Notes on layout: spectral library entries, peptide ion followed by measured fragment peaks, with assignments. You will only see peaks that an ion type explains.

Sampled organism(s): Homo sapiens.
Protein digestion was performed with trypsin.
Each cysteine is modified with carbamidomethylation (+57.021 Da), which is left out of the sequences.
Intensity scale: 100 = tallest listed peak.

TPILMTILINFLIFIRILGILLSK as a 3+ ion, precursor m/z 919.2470
294.18,3 (b(3)-H2O)
312.19,17 (b(3))
324.23,3 (internal PIL)
397.28,4 (a(4))
425.27,22 (b(4))
459.26,3 (internal ILMT)
460.31,9 (y(4))
538.30,5 (b(5)-H2O)
556.32,16 (b(5))
629.37,2 (a(6))
630.42,2 (y(6))
639.35,10 (b(6)-H2O)
657.37,10 (b(6))
752.44,5 (b(7)-H2O)
770.45,2 (b(7))
883.53,5 (b(8))
937.10,12 (y(16)²⁺)
1760.12,9 (y(15))
1855.19,2 (y(16)-H2O)
1986.28,46 (y(17))
2013.23,6 (b(17))
2099.36,24 (y(18))
2183.32,4 (b(19))
2200.42,50 (y(19))
2313.43,5 (y(20)-H2O)
2331.46,61 (y(20))
2444.54,42 (y(21))
2557.62,15 (y(22))
2755.73,100 (precursor)
ID confidence: 0.99